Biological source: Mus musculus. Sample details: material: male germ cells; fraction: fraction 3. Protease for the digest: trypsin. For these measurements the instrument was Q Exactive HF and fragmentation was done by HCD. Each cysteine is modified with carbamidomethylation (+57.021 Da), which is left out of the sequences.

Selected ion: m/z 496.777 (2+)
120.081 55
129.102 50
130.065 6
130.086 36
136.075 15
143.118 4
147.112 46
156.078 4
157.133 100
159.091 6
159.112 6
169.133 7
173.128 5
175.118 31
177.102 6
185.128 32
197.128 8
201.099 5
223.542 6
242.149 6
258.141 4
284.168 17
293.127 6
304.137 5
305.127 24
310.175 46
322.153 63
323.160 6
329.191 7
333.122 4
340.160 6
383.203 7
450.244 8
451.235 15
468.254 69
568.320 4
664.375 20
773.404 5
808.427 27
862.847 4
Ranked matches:
#1 AIGSPVPSHK, almost certain, 99%
Backbone bonds with an ion: 6 of 9; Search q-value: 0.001; From protein: Ankyrin repeat domain-containing protein 31 (Ankrd31, A0A140LI88); Protein's organism: Mus musculus; Residues the ladder does not order: A1-I2, P5-V6, P7-S8
Ion assignments: 129.10 y1-18 | 130.09 y1-17 | 147.11 y1 | 157.13 a2 | 169.13 PV-28 internal | 185.13 b2 | 197.13 PV internal | 242.15 b3 | 258.14 IGS internal | 284.17 y2 | 450.24 y4-18 | 468.25 y4 | 664.38 y6 | 808.43 y8